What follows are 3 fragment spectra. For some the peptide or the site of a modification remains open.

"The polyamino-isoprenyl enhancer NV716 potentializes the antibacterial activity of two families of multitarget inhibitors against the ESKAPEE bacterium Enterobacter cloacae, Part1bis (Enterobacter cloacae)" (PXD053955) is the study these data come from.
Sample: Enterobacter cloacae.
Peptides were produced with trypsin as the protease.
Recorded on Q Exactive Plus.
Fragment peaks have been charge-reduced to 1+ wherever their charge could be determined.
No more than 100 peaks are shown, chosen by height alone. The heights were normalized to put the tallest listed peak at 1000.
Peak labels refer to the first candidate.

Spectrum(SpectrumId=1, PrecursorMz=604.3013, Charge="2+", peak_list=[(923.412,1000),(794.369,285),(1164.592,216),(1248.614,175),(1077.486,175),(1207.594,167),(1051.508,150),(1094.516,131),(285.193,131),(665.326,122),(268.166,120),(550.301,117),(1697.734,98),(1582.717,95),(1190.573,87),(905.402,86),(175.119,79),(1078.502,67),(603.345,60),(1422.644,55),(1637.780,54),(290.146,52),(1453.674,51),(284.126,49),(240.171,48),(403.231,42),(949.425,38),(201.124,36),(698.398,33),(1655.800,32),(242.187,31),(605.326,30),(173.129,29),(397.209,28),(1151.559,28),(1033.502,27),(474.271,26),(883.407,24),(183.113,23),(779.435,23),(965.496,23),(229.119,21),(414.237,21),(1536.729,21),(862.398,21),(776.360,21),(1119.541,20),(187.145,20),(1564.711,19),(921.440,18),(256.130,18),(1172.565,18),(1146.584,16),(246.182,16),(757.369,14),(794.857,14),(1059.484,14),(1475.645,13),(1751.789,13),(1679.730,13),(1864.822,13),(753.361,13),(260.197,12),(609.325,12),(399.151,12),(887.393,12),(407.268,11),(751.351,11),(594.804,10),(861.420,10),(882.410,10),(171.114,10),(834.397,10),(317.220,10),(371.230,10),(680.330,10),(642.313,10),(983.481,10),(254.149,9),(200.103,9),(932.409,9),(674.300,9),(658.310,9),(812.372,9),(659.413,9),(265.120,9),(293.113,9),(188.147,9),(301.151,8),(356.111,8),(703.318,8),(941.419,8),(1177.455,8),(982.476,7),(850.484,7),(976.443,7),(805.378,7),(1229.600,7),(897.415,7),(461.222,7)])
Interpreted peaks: 175.119: y1, 201.124: int. ID-CO, 229.119: int. ID, 268.166: b2-NH3, 285.193: b2, 290.146: y2, 301.151: int. K[Carbamyl]E, 397.209: b3-NH3, 403.231: y3, 414.237: b3, 550.301: y4, 658.310: b5, 665.326: y5, 776.360: y6-H2O, 794.369: y6, 805.378: b6, 905.402: y7-H2O, 923.412: y7, 1077.486: y8-NH3, 1094.516: y8, 1207.594: prec
Sequence: IK[Carbamyl]EEDFIDR (highly likely)
Order taken from the database: none

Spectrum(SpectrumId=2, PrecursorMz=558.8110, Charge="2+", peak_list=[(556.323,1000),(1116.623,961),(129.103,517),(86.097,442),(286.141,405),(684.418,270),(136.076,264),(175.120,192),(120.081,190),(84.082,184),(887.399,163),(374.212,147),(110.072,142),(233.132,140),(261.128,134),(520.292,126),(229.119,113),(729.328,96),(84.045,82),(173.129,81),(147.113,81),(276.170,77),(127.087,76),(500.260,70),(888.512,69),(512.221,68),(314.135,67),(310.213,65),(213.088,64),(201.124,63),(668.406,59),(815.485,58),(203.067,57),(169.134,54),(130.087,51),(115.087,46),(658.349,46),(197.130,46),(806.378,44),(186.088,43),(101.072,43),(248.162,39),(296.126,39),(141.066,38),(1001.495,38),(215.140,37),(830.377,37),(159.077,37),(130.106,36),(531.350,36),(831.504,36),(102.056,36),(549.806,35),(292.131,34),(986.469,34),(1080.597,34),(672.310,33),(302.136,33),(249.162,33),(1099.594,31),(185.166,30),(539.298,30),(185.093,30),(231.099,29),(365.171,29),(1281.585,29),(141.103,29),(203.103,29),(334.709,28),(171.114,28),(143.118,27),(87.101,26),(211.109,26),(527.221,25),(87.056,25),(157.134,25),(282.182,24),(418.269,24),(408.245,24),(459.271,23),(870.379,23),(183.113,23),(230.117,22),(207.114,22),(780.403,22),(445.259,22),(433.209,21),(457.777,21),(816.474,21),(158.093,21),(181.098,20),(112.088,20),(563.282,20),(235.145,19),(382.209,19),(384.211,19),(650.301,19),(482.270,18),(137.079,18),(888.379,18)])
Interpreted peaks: 84.082: Imm-K-NH3, 102.056: a1, 112.088: Imm-R-NH3, 120.081: Imm-F, 158.093: y1-NH3, 175.120: y1, 186.088: int. AGG, 201.124: a2, 211.109: b2-H2O, 229.119: b2, 286.141: b3, 382.209: int. PAGGV, 433.209: b4, 459.271: y5, 539.298: y6-NH3, 549.806: prec-H2O++, 556.323: y6, 684.418: y7, 888.512: y9, 1116.623: prec
Sequence: [Formyl]-TVGFKPAGGVR (more likely than not); else T[Formyl]VGFKPAGGVR (less likely)

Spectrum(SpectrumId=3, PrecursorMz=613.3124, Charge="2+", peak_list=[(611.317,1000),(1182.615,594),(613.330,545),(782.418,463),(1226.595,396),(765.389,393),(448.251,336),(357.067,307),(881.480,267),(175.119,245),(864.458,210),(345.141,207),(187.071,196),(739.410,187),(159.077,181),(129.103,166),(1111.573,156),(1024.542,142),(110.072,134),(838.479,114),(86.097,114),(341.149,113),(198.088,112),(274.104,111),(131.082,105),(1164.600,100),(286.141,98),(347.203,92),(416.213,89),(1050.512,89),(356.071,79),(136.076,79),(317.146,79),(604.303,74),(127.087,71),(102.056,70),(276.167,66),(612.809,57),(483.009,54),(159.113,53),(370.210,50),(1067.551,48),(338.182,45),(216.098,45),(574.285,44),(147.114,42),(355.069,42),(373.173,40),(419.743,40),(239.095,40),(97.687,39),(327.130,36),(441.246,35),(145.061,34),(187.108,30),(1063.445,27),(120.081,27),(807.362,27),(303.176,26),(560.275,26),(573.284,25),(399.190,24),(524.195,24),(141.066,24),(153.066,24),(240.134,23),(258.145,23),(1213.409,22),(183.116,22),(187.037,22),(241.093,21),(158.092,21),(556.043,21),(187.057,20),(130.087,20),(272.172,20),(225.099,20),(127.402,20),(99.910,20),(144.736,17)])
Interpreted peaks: 102.056: Imm-E, 131.082: a2, 136.076: Imm-Y, 141.066: b2-H2O, 145.061: int. SG, 158.092: y1-NH3, 159.077: b2, 175.119: y1, 187.071: int. GE, 198.088: b3-H2O, 216.098: b3, 274.104: int. SGE, 276.167: y2, 286.141: int. GEV, 317.146: a4, 327.130: b4-H2O, 345.141: b4, 347.203: y3, 373.173: int. SGEV, 441.246: y7++, 448.251: y4, 604.303: prec-H2O++, 611.317: y5, 765.389: y6-NH3, 782.418: y6, 864.458: y7-NH3, 881.480: y7, 1067.551: y9
Sequence: ASGEVK[Carbamyl]YTATR (highly likely)
Order taken from the database: A1-S2